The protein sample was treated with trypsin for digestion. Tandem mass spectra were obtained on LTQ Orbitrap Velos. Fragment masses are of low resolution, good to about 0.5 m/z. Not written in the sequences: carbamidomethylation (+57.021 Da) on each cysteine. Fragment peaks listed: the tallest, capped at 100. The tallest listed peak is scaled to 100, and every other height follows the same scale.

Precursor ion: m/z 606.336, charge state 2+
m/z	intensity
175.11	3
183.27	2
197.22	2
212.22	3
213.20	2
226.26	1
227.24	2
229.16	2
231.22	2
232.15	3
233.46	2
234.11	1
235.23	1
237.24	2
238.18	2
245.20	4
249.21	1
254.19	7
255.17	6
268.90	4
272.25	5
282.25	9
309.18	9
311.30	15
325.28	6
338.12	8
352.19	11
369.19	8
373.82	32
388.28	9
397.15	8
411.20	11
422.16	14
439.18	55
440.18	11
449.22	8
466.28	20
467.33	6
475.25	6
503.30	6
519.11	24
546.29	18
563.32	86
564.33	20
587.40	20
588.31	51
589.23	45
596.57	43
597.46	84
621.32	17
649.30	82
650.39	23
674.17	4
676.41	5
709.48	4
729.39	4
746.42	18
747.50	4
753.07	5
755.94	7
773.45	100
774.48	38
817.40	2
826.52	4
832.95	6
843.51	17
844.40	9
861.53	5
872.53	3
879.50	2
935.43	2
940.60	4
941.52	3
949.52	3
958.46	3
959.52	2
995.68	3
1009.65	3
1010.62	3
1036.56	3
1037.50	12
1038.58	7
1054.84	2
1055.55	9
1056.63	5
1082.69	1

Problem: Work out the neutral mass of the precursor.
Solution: Taking the proton mass 1.00728 off the m/z and then multiplying by 2 gives 1210.657 Da.

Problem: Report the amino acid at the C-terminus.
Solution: Arginine, symbol R.

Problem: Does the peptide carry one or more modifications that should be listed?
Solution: Yes. To report: cyclisation to pyroglutamate on the N-terminus.

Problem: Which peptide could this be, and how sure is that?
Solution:
- [-17.0265]-QGGGRPLPPPPR: 99%

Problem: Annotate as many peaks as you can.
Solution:
175.11 y1
272.25 y2
369.19 y3
466.28 y4
563.32 y5
676.41 y6
773.45 y7
439.18 b5
649.30 b7
746.42 b8
373.82 b8++
843.51 b9
940.60 b10
1037.50 b11
254.19 y2-H2O
352.19 y3-NH3
449.22 y4-NH3
546.29 y5-NH3
422.16 b5-NH3
729.39 b8-NH3
411.20 a5
621.32 a7
597.46 precursor-H2O++
440.18 b5 iso1
467.33 y4 iso1
564.33 y5 iso1
650.39 b7 iso1
747.50 b8 iso1
774.48 y7 iso1
844.40 b9 iso1
941.52 b10 iso1
1038.58 b11 iso1

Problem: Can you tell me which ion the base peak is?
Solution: Peak at m/z 773.45, assigned y7: the last 7 residues (PLPPPPR), charge 1+.

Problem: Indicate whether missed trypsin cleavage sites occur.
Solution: None present.